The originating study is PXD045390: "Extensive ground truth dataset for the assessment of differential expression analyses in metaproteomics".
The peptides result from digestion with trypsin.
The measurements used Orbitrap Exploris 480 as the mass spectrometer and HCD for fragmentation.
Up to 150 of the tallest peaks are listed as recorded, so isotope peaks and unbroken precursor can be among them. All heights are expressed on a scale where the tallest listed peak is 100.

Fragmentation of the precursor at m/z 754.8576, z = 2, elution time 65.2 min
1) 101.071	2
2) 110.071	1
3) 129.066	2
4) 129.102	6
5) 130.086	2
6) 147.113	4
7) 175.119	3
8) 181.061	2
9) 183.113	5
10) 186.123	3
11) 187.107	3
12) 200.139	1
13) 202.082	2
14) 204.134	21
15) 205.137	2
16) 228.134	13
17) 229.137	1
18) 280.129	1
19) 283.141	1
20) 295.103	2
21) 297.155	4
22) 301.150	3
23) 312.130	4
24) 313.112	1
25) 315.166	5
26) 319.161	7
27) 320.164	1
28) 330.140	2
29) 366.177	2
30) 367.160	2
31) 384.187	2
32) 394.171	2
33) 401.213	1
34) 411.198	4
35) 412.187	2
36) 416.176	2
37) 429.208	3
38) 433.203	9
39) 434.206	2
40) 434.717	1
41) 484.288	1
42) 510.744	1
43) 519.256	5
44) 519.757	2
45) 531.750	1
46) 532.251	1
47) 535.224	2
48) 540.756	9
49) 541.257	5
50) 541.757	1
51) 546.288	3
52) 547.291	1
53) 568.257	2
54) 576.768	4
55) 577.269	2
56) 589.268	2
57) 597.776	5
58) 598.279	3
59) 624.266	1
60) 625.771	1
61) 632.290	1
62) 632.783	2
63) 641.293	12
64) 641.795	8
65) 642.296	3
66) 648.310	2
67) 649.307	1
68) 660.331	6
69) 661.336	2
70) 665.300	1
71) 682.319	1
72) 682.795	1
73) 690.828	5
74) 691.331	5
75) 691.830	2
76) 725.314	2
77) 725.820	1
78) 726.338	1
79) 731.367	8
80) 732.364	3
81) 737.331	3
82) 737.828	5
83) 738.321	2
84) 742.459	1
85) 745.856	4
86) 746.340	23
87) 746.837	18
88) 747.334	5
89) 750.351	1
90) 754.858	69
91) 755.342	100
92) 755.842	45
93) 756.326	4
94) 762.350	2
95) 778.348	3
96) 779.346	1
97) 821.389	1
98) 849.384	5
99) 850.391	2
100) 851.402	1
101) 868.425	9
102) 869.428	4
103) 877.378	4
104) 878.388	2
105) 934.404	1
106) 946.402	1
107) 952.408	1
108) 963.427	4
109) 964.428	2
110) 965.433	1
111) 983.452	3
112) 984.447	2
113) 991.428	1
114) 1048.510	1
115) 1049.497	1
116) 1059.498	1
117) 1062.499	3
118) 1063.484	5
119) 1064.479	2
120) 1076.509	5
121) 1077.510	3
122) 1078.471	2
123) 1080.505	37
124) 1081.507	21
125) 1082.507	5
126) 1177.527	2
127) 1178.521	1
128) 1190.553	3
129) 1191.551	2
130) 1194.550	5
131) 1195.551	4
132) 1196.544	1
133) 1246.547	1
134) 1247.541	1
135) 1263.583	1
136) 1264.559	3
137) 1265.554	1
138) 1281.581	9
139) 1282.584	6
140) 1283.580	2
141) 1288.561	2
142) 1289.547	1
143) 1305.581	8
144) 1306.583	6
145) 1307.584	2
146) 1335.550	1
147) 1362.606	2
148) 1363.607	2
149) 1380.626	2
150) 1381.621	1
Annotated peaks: y_1 = 147.113; y_2 = 204.134; y_3 = 319.161; y_4 = 433.203; y_5 = 546.288; y_6 = 660.331; y_7 = 731.367; y_8 = 868.425; y_8(2+) = 434.717; y_9 = 983.452; y_10 = 1080.505; y_10(2+) = 540.756; y_11 = 1194.550; y_11(2+) = 597.776; y_12 = 1281.581; y_13(2+) = 690.828; b_2 = 129.066; b_3 = 228.134; b_4 = 315.166; b_5 = 429.208; b_7 = 641.293; b_8 = 778.348; b_9 = 849.384; b_10 = 963.427; b_11 = 1076.509; b_12 = 1190.553; b_13 = 1305.581; b_14 = 1362.606; y_1-18 = 129.102; y_1-17 = 130.086; y_2-18 = 186.123; y_2-17 = 187.107; y_3-18 = 301.150; y_4-17 = 416.176; y_10-18 = 1062.499; y_10-17 = 1063.484; y_10-18(2+) = 531.750; y_11-17 = 1177.527; y_11-17(2+) = 589.268; y_12-17 = 1264.559; y_12-18(2+) = 632.290; y_12-17(2+) = 632.783; y_13-17(2+) = 682.319; b_4-18 = 297.155; b_5-18 = 411.198; b_7-17 = 624.266; b_10-17 = 946.402; b_13-17 = 1288.561; a_2 = 101.071; a_3 = 200.139; a_5 = 401.213; a_8 = 750.351; a_9 = 821.389; a_11 = 1048.510; prec-18(2+) = 745.856; prec-17(2+) = 746.340; prec(2+) = 754.858; internal SN = 202.082; internal PDHAN = 535.224; internal PDHANI = 648.310; imm. H = 110.071; y_2 iso1 = 205.137; b_3 iso1 = 229.137; y_3 iso1 = 320.164; y_4 iso1 = 434.206; y_10-18(2+) iso1 = 532.251; y_10(2+) iso1 = 541.257; y_10(2+) iso2 = 541.757; y_5 iso1 = 547.291; y_11(2+) iso1 = 598.279; b_7 iso1 = 642.296; y_6 iso1 = 661.336; y_13(2+) iso1 = 691.331; y_13(2+) iso2 = 691.830; y_7 iso1 = 732.364; prec-17(2+) iso1 = 746.837; prec-17(2+) iso2 = 747.334; b_8 iso1 = 779.346; b_9 iso1 = 850.391; y_8 iso1 = 869.428; b_10 iso1 = 964.428; b_10 iso2 = 965.433; y_9 iso1 = 984.447; y_10-17 iso1 = 1064.479; b_11 iso1 = 1077.510; y_10 iso1 = 1081.507; y_10 iso2 = 1082.507; y_11-17 iso1 = 1178.521; b_12 iso1 = 1191.551; y_11 iso1 = 1195.551; y_11 iso2 = 1196.544; y_12-17 iso1 = 1265.554; y_12 iso1 = 1282.584; y_12 iso2 = 1283.580; b_13 iso1 = 1306.583; b_13 iso2 = 1307.584; b_14 iso1 = 1363.607
Sequence: GAVSNPDHANINDGK
Reliability: 0.99
Chemical formula: C61H97N21O24 | Error: -0.6 ppm | Matched intensity: 67% | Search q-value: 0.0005 | Measured neutral mass: 1507.701 Da